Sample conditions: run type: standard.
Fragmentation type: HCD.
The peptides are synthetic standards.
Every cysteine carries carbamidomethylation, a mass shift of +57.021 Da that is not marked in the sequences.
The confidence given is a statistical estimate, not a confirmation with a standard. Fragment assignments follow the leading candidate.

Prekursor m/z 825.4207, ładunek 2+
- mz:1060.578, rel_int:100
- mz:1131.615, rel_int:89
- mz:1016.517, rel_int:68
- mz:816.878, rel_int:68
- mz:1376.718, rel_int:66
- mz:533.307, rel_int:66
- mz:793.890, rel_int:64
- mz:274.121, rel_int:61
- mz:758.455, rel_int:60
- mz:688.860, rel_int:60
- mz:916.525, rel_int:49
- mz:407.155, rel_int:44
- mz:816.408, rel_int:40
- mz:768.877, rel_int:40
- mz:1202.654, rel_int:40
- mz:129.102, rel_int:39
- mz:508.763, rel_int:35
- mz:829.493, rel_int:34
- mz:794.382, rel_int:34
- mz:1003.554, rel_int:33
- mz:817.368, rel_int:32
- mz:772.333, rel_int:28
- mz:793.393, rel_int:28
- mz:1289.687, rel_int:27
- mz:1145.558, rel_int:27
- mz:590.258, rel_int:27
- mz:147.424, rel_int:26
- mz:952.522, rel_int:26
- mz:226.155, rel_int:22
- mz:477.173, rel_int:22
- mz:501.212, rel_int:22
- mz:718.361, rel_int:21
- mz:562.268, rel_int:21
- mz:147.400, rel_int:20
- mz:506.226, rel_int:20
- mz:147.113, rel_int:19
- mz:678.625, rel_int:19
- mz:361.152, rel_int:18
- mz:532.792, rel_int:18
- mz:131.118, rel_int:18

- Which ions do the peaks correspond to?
  147.113 y1 +K | 533.307 y5 | 758.455 y7 +PK | 829.493 y8 +A | 916.525 y9 +S | 1003.554 y10 +S | 1060.578 y11 +G | 1131.615 y12 +A | 1202.654 y13 +A | 1289.687 y14 +S | 1376.718 y15 +S | 688.860 y15^2 | 768.877 y16^2 +C | 274.121 b2 +LC | 361.152 b3 +S | 590.258 b6 +SAA | 129.102 y1-18 | 501.212 b5-18 | 562.268 a6 | 816.408 precursor-18^2 | 226.155 int PK

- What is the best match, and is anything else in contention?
  LCSSAAGSSAPKPAFAK
Certainty: 0.99
Other candidates: none